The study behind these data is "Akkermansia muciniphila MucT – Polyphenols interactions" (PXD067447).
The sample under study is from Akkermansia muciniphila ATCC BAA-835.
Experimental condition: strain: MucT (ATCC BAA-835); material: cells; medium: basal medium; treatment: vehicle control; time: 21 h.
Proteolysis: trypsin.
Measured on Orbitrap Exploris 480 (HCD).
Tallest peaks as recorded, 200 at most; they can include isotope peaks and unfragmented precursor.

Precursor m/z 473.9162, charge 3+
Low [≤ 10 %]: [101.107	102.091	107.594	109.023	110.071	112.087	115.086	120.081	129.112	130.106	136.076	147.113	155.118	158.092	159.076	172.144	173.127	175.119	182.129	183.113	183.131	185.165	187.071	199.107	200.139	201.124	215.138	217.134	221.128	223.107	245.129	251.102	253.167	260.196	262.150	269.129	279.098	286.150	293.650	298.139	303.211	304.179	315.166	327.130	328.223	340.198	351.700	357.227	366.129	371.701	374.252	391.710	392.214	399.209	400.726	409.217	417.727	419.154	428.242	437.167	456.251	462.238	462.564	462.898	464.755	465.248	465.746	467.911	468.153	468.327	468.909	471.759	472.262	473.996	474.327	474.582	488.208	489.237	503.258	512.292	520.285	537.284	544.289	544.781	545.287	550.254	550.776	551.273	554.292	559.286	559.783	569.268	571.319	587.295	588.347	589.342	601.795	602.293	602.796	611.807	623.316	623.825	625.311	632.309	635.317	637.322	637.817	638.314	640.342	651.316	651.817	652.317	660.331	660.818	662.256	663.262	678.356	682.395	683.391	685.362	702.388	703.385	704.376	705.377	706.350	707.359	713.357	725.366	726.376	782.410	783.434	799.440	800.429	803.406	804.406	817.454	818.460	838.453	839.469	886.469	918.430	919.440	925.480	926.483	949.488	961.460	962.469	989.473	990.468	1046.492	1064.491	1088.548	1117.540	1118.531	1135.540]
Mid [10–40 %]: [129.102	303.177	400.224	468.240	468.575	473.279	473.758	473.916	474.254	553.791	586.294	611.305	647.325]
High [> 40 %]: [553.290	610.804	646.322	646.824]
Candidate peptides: {"KADYSLRPGEQR": "secure, 99%"}
Modifications: none; Molecular formula: C60H98N20O20; Calculated monoisotopic mass: 1418.7266 Da; Precursor mass error: +0.1 ppm; Explained intensity: 71%; Species: Akkermansia muciniphila; Measured neutral mass: 1418.727 Da; Order taken from the database: G9-E10
Fragment annotation: 101.107 (a1), 112.087 (imm. R-NH3), 129.112 (imm. R), 136.076 (imm. Y), 158.092 (y1-NH3), 159.076 (AD-CO internal), 172.144 (a2), 173.127 (SL-CO internal), 175.119 (y1), 182.129 (b2-H2O), 183.113 (b2-NH3), 187.071 (AD internal), 200.139 (b2), 201.124 (SL internal), 223.107 (YS-CO internal), 251.102 (YS internal), 279.098 (DY internal), 286.150 (y2-NH3), 293.650 (y5^2+), 298.139 (b3-NH3), 303.177 (y2), 304.179 (y2 M+1), 315.166 (b3), 366.129 (DYS internal), 371.701 (y6^2+), 409.217 (b7-NH3^2+), 417.727 (b7^2+), 428.242 (y7^2+), 437.167 (ADYS internal), 467.911 (p-H2O^3+), 468.240 (p-NH3^3+), 468.575 (p-NH3^3+ M+1), 468.909 (p-NH3^3+ M+2), 471.759 (y8^2+), 472.262 (y8^2+ M+1), 473.916 (p^3+), 474.254 (p^3+ M+1), 489.237 (y4), 520.285 (YSLR internal), 544.289 (y9-H2O^2+), 544.781 (y9-NH3^2+), 545.287 (y9-NH3^2+ M+1), 550.776 (b10-NH3^2+), 551.273 (b10-NH3^2+ M+1), 553.290 (y9^2+), 553.791 (y9^2+ M+1), 554.292 (y9^2+ M+2), 559.286 (b10^2+), 559.783 (b10^2+ M+1), 569.268 (y5-NH3), 586.294 (y5), 587.295 (y5 M+1), 601.795 (y10-H2O^2+), 602.293 (y10-NH3^2+), 602.796 (y10-NH3^2+ M+1), 610.804 (y10^2+), 611.305 (y10^2+ M+1), 611.807 (y10^2+ M+2), 623.316 (b11^2+), 637.322 (y11-H2O^2+), 646.322 (y11^2+), 646.824 (y11^2+ M+1), 647.325 (y11^2+ M+2), 660.331 (b6-H2O), 725.366 (y6-NH3), 726.376 (y6-NH3 M+1), 838.453 (y7-NH3), 925.480 (y8-NH3), 926.483 (y8-NH3 M+1), 1088.548 (y9-NH3)